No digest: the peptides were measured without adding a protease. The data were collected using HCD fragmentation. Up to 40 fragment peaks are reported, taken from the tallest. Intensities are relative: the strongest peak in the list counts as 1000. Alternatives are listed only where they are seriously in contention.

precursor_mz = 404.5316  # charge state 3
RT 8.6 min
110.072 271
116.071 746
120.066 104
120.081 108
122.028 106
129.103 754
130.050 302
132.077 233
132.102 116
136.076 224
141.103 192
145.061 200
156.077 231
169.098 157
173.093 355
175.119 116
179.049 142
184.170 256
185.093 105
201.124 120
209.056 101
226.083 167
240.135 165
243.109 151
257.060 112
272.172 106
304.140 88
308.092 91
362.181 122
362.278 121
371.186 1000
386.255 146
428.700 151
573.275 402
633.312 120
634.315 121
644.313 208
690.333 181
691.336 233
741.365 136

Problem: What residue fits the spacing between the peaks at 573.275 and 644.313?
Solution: For a gap of 71.038, the match is alanine (A), with residue mass 71.037.

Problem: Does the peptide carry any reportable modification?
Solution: None.

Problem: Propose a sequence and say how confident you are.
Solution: NQLDPASSRSH (good)

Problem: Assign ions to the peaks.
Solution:
* 371.186 = y7++
* 573.275 = y5
* 110.072 = imm. H
* 156.077 = y1
* 644.313 = y6
* 226.083 = b2-NH3
* 428.700 = y8++
* 243.109 = b2
* 741.365 = y7
* 362.181 = y7-H2O++

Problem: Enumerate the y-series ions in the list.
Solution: y1, y5, y6, y7 and y8.

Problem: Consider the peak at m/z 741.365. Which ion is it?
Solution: The signal at m/z 741.365 corresponds to y7, namely the last 7 residues (PASSRSH), charge 1+.

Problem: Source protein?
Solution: Reticulophagy regulator 3 (Retreg3, Q9CQV4), residues 456 to 466.